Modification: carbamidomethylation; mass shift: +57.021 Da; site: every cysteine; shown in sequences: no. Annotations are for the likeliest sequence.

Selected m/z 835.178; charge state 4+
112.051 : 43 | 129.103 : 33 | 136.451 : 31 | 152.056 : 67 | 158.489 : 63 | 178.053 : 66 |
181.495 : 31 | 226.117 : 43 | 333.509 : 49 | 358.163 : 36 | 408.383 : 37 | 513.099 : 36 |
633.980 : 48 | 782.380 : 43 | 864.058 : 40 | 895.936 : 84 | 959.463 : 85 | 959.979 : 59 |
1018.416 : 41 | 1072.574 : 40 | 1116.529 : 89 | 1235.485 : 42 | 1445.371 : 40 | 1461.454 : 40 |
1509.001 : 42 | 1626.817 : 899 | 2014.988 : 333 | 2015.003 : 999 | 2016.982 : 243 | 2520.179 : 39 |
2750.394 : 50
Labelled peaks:
* 1626.817 = y16+
* 2014.988 = y20+
* 959.463 = y19++
* 226.117 = internal PGA
Peptide: FKM[+15.9949]PIITFIDTPGAYPGVGAEERGQSEAIAR
Estimated confidence: tentative
Precursor neutral mass: 3336.683 Da

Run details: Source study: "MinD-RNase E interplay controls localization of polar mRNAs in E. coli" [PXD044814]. Organism: Escherichia coli. Minicells purified and lysed; anti-GFP pull-down of MS2-GFP-bound mRNA-protein complexes; on-bead trypsin digestion, C18 stage tips; nano-UPLC (Easy-nLC1000) 240-min gradient on Q Exactive Plus, HCD; MaxQuant/Perseus analysis. Digestion: trypsin. These spectra were measured on Q Exactive Plus. Fragments with a clear isotope pattern were recalculated as singly charged ions.